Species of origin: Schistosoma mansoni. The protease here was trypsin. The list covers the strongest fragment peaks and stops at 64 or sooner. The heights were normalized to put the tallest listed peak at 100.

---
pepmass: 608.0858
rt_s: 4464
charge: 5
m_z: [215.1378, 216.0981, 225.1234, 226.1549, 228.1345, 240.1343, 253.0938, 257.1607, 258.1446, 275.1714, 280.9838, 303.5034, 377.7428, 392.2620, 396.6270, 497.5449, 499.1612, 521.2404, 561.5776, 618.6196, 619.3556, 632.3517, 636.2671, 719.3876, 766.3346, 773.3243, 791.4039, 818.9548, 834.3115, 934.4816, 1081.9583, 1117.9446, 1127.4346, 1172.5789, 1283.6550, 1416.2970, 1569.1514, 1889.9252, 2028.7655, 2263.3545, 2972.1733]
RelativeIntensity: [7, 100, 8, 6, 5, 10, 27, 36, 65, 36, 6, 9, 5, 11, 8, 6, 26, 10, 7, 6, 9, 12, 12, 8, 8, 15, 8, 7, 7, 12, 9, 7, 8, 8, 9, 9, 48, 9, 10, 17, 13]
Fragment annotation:
275.17	y2 +QK
521.24	y4 +MD
636.27	y5 +D
773.32	y6 +H
216.10	b2 +SQ
257.16	y2-18
258.14	y2-17
499.16	internal HDMD
Assignment: SQLEAERDNLASALHDAEEALHDMDQK (0.60) / none of these (0.40)